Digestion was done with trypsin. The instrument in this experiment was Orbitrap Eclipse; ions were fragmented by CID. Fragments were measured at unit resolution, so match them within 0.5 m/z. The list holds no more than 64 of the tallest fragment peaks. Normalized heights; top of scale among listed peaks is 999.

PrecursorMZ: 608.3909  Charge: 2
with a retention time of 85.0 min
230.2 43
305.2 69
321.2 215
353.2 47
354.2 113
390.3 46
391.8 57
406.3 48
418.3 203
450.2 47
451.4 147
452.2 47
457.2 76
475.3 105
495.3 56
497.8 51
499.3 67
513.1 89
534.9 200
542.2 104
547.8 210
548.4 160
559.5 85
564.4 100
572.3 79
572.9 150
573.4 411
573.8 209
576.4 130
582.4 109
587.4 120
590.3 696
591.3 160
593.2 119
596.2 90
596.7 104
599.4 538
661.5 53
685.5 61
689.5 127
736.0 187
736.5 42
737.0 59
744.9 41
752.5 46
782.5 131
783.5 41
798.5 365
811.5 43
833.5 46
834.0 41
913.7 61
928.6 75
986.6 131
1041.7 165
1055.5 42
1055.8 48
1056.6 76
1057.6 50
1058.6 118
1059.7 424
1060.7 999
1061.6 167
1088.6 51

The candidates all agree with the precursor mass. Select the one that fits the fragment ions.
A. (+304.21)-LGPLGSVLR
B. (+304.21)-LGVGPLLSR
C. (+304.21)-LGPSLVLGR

Option A: (+304.21)-LGPLGSVLR.

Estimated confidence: confident, 98%
Peak assignments:
798.5: y8
418.3: b1
475.3: b2
572.3: b3
685.5: b4
928.6: b7
1041.7: b8
811.5: b6-H2O
390.3: a1
599.4: p-H2O^2+